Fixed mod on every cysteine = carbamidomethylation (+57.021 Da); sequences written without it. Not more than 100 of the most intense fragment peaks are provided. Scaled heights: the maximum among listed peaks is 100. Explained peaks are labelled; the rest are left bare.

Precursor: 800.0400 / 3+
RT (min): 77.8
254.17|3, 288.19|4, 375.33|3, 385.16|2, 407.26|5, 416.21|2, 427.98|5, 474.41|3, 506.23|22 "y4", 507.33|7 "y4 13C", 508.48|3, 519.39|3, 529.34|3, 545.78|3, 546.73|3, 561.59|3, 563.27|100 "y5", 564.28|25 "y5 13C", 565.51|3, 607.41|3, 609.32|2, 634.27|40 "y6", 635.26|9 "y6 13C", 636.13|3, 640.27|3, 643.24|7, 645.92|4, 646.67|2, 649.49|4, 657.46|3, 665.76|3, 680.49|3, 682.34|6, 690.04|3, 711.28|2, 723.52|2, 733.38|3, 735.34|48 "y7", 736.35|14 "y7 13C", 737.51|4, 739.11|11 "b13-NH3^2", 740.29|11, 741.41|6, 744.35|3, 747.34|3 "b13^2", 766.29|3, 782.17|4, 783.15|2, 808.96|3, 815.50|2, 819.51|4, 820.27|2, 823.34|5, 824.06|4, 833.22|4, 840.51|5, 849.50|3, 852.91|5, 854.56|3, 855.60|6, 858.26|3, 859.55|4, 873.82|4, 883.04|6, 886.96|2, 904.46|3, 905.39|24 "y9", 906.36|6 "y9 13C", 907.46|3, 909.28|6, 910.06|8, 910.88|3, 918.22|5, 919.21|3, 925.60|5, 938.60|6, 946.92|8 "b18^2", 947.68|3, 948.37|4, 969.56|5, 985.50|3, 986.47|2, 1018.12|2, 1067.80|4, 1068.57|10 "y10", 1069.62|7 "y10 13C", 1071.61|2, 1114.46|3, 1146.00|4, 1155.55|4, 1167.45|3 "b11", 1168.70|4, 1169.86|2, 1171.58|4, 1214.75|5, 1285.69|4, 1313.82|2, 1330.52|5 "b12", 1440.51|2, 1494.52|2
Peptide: TASSGDYN(+0.98)KNQYYGITAGPAYR, 50%; alternatively TASSGDYNKN(+0.98)QYYGITAGPAYR, 25%; alternatively TASSGDYNKNQ(+0.98)YYGITAGPAYR, 5%
The site of the modification is ambiguous.
Taxon: Escherichia coli

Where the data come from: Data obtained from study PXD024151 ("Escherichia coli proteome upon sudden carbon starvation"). Derived from Escherichia coli. Recorded for this sample: material: cells. Proteolysis: trypsin. The fragmentation method was CID, and the measurements were made on LTQ Orbitrap Elite. MS2 resolution: low (0.5 m/z tolerance).